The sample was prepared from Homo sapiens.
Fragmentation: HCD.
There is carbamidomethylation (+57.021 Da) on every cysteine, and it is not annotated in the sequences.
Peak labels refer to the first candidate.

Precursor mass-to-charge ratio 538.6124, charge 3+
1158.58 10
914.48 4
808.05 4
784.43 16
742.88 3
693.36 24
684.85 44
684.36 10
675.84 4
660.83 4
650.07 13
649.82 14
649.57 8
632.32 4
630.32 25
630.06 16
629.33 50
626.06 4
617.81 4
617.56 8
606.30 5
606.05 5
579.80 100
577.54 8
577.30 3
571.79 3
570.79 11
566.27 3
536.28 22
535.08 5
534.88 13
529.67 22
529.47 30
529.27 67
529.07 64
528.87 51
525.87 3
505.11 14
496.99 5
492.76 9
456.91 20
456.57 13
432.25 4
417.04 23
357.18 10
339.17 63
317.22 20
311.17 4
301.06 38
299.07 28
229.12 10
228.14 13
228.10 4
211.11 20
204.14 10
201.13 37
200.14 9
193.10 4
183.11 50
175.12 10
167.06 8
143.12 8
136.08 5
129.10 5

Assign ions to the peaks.
204.14: y2; 317.22: y3; 432.25: y4; 784.43: y7; 492.76: y9++; 536.28: y10++; 1158.58: y11; 579.80: y11++; 629.33: y12++; 693.36: y13++; 742.88: y14++; 229.12: b2; 357.18: b3; 630.32: b6; 129.10: y1-H2O; 570.79: y11-H2O++; 684.36: y13-H2O++; 684.85: y13-NH3++; 211.11: b2-H2O; 339.17: b3-H2O; 201.13: a2; 200.14: int VQ-CO; 228.14: int VQ

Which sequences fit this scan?
EVQVSSAESHKDLGK
Confidence: very high, 99%
Next best: none close

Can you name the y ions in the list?
y2, y3, y4, y7, y9, y10, y11, y12, y13 and y14.

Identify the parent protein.
Platelet endothelial cell adhesion molecule (PECAM1, P16284), residues 692 to 706.